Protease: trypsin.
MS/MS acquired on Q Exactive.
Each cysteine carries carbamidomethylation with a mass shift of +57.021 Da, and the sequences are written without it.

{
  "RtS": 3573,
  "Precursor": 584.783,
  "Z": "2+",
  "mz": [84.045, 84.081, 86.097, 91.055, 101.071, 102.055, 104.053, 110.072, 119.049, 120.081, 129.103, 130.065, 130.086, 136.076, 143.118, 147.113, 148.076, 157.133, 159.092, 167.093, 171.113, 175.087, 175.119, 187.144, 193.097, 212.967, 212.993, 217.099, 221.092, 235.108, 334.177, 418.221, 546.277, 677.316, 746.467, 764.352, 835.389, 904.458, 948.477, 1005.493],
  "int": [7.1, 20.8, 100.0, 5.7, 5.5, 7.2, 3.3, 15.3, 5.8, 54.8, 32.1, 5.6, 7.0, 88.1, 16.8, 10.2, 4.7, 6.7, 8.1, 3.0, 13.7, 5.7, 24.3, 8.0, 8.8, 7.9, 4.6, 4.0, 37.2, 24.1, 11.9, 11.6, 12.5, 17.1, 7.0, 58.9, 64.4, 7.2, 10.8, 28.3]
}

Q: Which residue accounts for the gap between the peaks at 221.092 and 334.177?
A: The gap comes to 113.085. The residue that fits is leucine or isoleucine (L/I), residue mass 113.084.

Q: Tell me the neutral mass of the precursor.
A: Multiplying (m/z − 1.00728) by 2 gives a neutral mass of 1167.551 Da.

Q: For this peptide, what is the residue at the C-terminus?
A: Arginine, written R.

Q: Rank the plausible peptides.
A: YGLASMQGWR (99%)

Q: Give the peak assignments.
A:
84.045,Imm-Q-NH3
86.097,Imm-L/I
101.071,Imm-Q
104.053,Imm-M
136.076,Imm-Y
143.118,GL-CO internal
159.092,Imm-W
171.113,GL internal
175.119,y1
193.097,a2
221.092,b2
334.177,b3
418.221,y3
546.277,y4
677.316,y5
764.352,y6
835.389,y7
948.477,y8
1005.493,y9

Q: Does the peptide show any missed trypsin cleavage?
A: None.

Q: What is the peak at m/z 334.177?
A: m/z: 334.177 | Ion: b3 | Description: the first 3 residues (YGL), charge 1+

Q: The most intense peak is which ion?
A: You are looking at Imm-L/I at m/z 86.097, which corresponds to the immonium ion of leucine or isoleucine.